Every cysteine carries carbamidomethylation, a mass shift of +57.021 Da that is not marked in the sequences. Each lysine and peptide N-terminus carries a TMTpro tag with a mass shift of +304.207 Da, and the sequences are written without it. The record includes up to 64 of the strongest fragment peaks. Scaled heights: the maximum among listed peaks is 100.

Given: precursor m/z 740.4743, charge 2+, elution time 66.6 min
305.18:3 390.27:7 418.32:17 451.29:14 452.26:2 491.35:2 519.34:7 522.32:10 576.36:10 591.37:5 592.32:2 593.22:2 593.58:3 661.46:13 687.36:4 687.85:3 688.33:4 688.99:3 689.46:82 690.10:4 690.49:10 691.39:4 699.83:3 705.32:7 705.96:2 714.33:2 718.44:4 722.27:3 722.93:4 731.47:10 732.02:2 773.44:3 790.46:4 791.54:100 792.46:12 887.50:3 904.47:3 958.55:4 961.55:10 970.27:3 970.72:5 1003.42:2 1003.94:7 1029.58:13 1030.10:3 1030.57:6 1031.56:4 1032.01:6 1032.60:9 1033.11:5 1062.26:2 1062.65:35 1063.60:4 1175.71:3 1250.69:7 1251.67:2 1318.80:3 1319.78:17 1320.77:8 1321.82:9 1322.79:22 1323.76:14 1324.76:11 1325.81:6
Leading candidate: ITGIPTAAK 99%
Share of listed intensity explained: 60% | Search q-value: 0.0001 | Protein match: Large ribosomal subunit protein bL21 (rplU, A0A291Q7M9) | Position in protein: 98-106 | Measured neutral mass: 1478.934 Da
Annotation: {"a_1": 390.27, "b_1": 418.32, "y_1": 451.29, "y_1 iso1": 452.26, "a_2": 491.35, "b_2": 519.34, "y_2": 522.32, "b_3": 576.36, "a_4": 661.46, "b_4": 689.46, "prec-H2O++": 731.47, "y_5-H2O": 773.44, "y_5": 791.54, "y_5 iso1": 792.46, "b_7": 958.55, "y_7": 961.55, "b_8": 1029.58, "y_8": 1062.65, "y_8 iso1": 1063.60}

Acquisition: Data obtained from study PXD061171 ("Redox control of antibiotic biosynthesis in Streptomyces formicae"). Origin (species): Streptomyces formicae. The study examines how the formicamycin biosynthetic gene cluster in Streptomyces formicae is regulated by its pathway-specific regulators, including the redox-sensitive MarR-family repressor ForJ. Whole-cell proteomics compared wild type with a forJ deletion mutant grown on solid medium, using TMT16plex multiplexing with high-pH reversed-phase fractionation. Conditions of this sample: material: whole-cell biomass; medium: SFM agar; time: 5 days growth. Digestion was done with trypsin. Fragmentation was carried out by CID, with Orbitrap Eclipse as the instrument. Fragment tolerance: 0.5 m/z.